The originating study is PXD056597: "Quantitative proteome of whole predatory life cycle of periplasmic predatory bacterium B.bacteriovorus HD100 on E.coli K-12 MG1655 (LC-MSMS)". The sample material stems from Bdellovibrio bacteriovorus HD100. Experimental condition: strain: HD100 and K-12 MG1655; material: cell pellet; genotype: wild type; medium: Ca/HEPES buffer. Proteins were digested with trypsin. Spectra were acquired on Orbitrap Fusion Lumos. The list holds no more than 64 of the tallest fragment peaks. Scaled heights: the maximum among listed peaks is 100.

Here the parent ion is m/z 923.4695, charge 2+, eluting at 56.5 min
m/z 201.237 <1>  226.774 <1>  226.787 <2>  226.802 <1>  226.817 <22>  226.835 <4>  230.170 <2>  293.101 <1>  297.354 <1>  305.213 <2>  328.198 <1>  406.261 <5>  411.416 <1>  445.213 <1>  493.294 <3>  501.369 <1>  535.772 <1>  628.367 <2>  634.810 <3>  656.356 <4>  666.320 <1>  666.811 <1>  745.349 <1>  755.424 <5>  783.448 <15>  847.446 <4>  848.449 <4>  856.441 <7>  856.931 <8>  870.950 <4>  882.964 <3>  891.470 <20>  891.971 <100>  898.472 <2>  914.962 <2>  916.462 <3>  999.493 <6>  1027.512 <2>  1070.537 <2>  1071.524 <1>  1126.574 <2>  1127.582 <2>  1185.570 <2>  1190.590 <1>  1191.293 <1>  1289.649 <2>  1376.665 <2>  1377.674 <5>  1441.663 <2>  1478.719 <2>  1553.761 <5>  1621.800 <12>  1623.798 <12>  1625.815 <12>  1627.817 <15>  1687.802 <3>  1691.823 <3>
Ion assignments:
y7	847.446
y10 +VED	1190.590
b1 +(tmtpro)-T	406.261
b2 +S	493.294
b3 +Y	656.356
b4 +V	755.424
b6 +ED	999.493
b7 +A	1070.537
y7-CH4SO	783.448
y8-CH4SO	898.472
y9-CH4SO	1027.512
y11-CH4SO	1289.649
a3	628.367
parent-CH4SO++	891.470
parent-NH3++	914.962
tag ion	305.213
y7 13C	848.449
Ranked matches:
1. (tmtpro)-TSYVEDANM(ox)LQVR (90%)
Modified residues: a TMTpro tag on the N-terminus and oxidation on M9; Elemental formula: C72[13C]7H129N19[15N]2O27S; Theoretical neutral mass: 1844.9263 Da; Mass error: -1.0 ppm; Matched intensity: 24%; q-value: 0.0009; Protein match: Large ribosomal subunit protein bL35 (rpmI, Q6MMK4); Location: 46-58; Organism: Bdellovibrio bacteriovorus